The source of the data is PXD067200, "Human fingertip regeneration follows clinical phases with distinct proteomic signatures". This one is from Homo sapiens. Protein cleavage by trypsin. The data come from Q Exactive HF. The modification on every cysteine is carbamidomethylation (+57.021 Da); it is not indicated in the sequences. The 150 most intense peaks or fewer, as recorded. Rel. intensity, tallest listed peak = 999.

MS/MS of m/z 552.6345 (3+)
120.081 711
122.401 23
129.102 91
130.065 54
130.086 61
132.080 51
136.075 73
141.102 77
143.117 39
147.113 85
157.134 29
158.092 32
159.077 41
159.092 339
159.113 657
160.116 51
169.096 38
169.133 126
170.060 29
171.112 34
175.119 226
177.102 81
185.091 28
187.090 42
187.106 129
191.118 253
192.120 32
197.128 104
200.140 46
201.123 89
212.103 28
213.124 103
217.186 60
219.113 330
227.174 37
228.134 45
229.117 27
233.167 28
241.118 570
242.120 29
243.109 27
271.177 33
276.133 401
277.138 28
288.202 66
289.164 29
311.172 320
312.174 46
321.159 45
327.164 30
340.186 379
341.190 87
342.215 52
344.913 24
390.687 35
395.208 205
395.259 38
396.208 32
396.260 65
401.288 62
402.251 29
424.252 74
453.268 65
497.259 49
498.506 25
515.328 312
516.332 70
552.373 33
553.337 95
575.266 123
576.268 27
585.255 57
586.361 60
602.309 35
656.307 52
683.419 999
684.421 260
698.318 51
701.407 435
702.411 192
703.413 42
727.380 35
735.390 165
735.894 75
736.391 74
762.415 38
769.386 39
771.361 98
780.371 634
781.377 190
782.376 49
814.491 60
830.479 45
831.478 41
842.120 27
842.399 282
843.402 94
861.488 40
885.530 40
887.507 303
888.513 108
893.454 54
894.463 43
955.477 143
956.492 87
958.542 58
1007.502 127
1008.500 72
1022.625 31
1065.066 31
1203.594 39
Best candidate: (+26.02)-VDVIPVNLPGEHGQR
Confidence: 0.85
PTMs: an acetaldehyde adduct on the N-terminus
Calculated monoisotopic mass: 1654.8791 Da
Cleavages seen: 8 of 14
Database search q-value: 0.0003
Organism: Homo sapiens
Explained peaks:
158.092	y1-NH3
175.119	y1
213.124	a2
241.118	b2
242.120	b2 isotope
311.172	int PVN
312.174	int PVN isotope
340.186	b3
341.190	b3 isotope
390.687	y7^2+
424.252	int IPVN
453.268	b4
497.259	y4
602.309	y11^2+
780.371	y7
781.377	y7 isotope
782.376	y7 2nd isotope
893.454	y8
894.463	y8 isotope
1007.502	y9
1008.500	y9 isotope